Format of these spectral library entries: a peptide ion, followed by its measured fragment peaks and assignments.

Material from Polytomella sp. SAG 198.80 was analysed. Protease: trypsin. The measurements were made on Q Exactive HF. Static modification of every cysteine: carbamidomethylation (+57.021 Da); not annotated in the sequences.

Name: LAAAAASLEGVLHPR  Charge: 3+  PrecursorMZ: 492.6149
- (110.071,7) imm H
- (120.081,32)
- (129.102,49)
- (130.086,5)
- (136.075,14)
- (147.112,9)
- (175.118,14) y_1+
- (185.128,8) b_2+
- (187.144,20)
- (201.123,6)
- (214.118,8) int AAA
- (215.139,5)
- (221.129,7)
- (226.155,6)
- (233.164,7)
- (244.165,21)
- (249.123,8)
- (256.164,6) b_3+
- (261.156,6)
- (263.138,21)
- (272.171,11) y_2+
- (283.141,6)
- (325.187,6)
- (327.201,7) b_4+
- (362.203,5)
- (371.245,7)
- (378.132,7)
- (396.220,6)
- (403.707,19)
- (409.231,9) y_3+
- (412.177,7)
- (425.202,5)
- (427.699,5)
- (430.193,9)
- (445.223,11)
- (477.720,6)
- (479.296,13)
- (487.523,6)
- (504.281,15) y_9++
- (522.311,20) y_4+
- (525.111,12)
- (531.342,7)
- (535.256,7)
- (540.291,9)
- (551.791,23)
- (561.241,19)
- (568.759,8)
- (580.277,8)
- (584.793,9)
- (591.272,8)
- (617.321,14)
- (621.380,10) y_5+
- (626.327,13)
- (633.355,12)
- (655.416,20)
- (667.341,14)
- (669.354,18)
- (672.169,13)
- (678.405,54) y_6+
- (704.387,25)
- (795.366,22)
- (807.440,100) y_7+
- (920.534,34) y_8+
- (1007.548,85) y_9+
Probability: 0.99

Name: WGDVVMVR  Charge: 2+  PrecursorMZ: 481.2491
- (110.071,3)
- (120.081,8)
- (129.102,15)
- (136.075,4)
- (147.112,6)
- (159.091,13) imm W
- (170.060,10)
- (175.119,9) y_1+
- (185.128,2)
- (186.123,9)
- (197.164,3)
- (207.148,2)
- (219.149,3)
- (226.154,4)
- (227.081,3)
- (244.165,28)
- (257.160,2) y_2-NH3+
- (260.196,3)
- (272.122,4) int GDV
- (278.153,2)
- (294.182,2)
- (308.170,2)
- (314.171,3) int DVV
- (316.149,3)
- (324.096,2)
- (342.107,5)
- (350.181,3)
- (368.194,4)
- (371.192,3) int GDVV
- (385.208,6)
- (388.199,5) y_3-NH3+
- (391.236,3)
- (405.227,9) y_3+
- (441.178,3)
- (453.281,11)
- (463.266,35)
- (502.243,13)
- (504.294,21) y_4+
- (506.263,4)
- (508.276,7)
- (515.282,16)
- (585.279,6)
- (596.277,4)
- (603.371,34)
- (618.354,9)
- (628.361,14)
- (631.332,4)
- (642.301,7)
- (650.275,6)
- (660.314,13)
- (669.311,4)
- (676.343,16)
- (680.373,5)
- (686.327,28)
- (704.338,41)
- (706.383,14)
- (715.404,12)
- (718.391,30) y_6+
- (727.409,6)
- (748.368,17)
- (775.412,100) y_7+
- (789.430,25)
- (817.420,20)
- (830.417,9)
Probability: 0.99